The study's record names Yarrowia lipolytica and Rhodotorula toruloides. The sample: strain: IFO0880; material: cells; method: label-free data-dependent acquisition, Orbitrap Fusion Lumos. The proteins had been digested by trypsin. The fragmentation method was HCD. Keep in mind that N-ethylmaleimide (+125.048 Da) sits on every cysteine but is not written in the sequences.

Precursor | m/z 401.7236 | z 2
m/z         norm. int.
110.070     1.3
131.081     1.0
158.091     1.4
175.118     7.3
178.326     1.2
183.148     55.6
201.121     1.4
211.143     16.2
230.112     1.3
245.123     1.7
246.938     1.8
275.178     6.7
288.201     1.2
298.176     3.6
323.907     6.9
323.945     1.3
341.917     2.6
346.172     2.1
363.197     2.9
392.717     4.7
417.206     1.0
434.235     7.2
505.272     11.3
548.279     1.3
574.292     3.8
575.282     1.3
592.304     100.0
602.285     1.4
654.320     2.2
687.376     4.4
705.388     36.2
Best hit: PLSAATSR
Conf.: very high
Molecular formula: C33H59N11O12 | Theoretical neutral mass: 801.4345 Da | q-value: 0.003 | Measured neutral mass: 801.433 Da | Specificity: one end was not made by the enzyme | Order not fixed by the main ion series: T6-S7
Annotation: 158.091 (y1-NH3), 175.118 (y1), 183.148 (a2), 201.121 (int LS), 211.143 (b2), 230.112 (int SAA), 245.123 (y2-NH3), 298.176 (b3), 346.172 (y3-NH3), 363.197 (y3), 392.717 (p-H2O++), 417.206 (y4-NH3), 434.235 (y4), 505.272 (y5), 574.292 (y6-H2O), 575.282 (y6-NH3), 592.304 (y6), 687.376 (y7-H2O), 705.388 (y7)